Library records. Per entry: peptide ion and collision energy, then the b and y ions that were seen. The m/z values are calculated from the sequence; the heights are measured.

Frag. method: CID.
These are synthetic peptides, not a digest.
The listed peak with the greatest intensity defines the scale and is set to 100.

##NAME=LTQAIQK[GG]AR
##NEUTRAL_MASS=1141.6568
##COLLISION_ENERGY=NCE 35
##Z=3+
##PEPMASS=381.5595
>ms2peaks
* 175.12=6 (y1)
* 215.14=29 (b2)
* 244.65=7 (y3++)
* 246.16=32 (y2)
* 308.68=25 (y4++)
* 365.22=12 (y5++)
* 400.74=22 (y6++)
* 414.23=26 (b4)
* 449.26=3 (b7++)
* 464.77=100 (y7++)
* 484.78=2 (b8++)
* 488.29=57 (y3)
* 515.29=98 (y8++)
* 527.32=16 (b5)
* 616.35=28 (y4)
* 655.38=2 (b6)
* 729.44=4 (y5)
* 800.47=3 (y6)
END

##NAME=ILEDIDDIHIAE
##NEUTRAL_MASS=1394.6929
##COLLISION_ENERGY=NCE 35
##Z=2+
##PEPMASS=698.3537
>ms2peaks
* 227.18=20 (b2)
* 332.18=4 (y3)
* 356.22=8 (b3)
* 469.24=56 (y4)
* 471.24=36 (b4)
* 532.77=32 (b9++)
* 582.32=32 (y5)
* 584.33=40 (b5)
* 585.27=72 (y10++)
* 589.31=76 (b10++)
* 624.83=68 (b11++)
* 641.81=76 (y11++)
* 812.38=100 (y7)
* 814.38=28 (b7)
* 925.46=32 (y8)
* 927.47=24 (b8)
* 1040.49=48 (y9)
* 1064.53=20 (b9)
* 1169.53=88 (y10)
* 1177.61=20 (b10)
* 1248.65=16 (b11)
* 1282.62=8 (y11)
END

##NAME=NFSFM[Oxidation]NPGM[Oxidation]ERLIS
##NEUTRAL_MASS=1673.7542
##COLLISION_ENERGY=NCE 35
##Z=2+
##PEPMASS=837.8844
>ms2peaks
* 262.12=2 (b2)
* 332.22=2 (y3)
* 349.15=11 (b3)
* 411.21=2 (y7++)
* 488.32=4 (y4)
* 496.22=3 (b4)
* 590.28=2 (y10++)
* 617.36=7 (y5)
* 643.25=8 (b5)
* 663.81=15 (y11++)
* 672.28=7 (b11++)
* 707.33=13 (y12++)
* 728.82=32 (b12++)
* 757.30=14 (b6)
* 764.40=3 (y6)
* 780.86=6 (y13++)
* 785.36=100 (b13++)
* 821.42=3 (y7)
* 854.35=1 (b7)
* 911.37=2 (b8)
* 918.47=39 (y8)
* 1032.51=18 (y9)
* 1058.41=1 (b9)
* 1179.55=10 (y10)
* 1187.45=2 (b10)
* 1326.62=5 (y11)
* 1343.55=3 (b11)
* 1413.65=3 (y12)
END